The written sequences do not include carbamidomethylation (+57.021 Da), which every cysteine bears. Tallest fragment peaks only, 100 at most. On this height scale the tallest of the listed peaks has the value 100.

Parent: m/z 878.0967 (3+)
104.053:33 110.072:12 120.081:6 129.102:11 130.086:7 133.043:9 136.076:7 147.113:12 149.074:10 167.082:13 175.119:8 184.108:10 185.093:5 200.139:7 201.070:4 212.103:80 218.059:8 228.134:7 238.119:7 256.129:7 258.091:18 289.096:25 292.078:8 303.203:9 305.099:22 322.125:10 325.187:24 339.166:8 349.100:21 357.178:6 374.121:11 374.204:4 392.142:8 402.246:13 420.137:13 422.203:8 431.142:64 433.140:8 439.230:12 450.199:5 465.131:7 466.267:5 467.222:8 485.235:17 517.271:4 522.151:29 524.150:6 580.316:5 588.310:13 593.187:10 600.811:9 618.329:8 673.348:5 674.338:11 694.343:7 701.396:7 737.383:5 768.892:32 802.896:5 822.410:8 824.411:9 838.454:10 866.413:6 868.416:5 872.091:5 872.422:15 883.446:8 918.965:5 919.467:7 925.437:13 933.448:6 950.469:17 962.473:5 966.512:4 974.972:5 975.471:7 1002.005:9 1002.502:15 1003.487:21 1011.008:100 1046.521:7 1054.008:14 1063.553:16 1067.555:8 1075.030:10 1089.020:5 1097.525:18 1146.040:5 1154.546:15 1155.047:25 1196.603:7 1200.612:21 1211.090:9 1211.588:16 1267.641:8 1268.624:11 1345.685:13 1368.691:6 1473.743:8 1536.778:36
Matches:
  PNLNSTGVNMMSSVHLQQNNYGVK	0.99
Formula: C110H178N34O37S2
Theoretical neutral mass: 2631.2534 Da
Mass error: +5.7 ppm
From protein: Activity-dependent neuroprotector homeobox protein (ADNP, Q9H2P0)
Protein positions: 312-335
Species: Homo sapiens
Neutral mass: 2631.268 Da
Explained peaks:
104.053 Imm-M
110.072 Imm-H
129.102 y1-H2O
130.086 y1-NH3
136.076 Imm-Y
147.113 y1
184.108 a2
212.103 b2
303.203 y3
325.187 b3
339.166 y6-NH3++
422.203 b4-NH3
439.230 b4
466.267 y4
467.222 y8-NH3++
600.811 y10++
737.383 y13++
802.896 y14++
822.410 y7
868.416 y15++
872.091 precursor-H2O+++
872.422 precursor-NH3+++
925.437 y16++
933.448 y8-NH3
950.469 y8
974.972 y17++
975.471 y17++ 13C
1003.487 y18++
1046.521 y9-NH3
1054.008 y19++
1063.553 y9
1097.525 y20++
1146.040 y21-NH3++
1154.546 y21++
1155.047 y21++ 13C
1200.612 y10
1211.090 y22++
1211.588 y22++ 13C
1368.691 y12-H2O
1473.743 y13

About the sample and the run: This one is from Homo sapiens. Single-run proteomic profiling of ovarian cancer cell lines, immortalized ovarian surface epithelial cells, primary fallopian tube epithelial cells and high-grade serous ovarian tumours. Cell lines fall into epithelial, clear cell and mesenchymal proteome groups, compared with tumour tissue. The sample: material: cell line; strain: SNU119. For digestion, trypsin was used. Frag. method: HCD.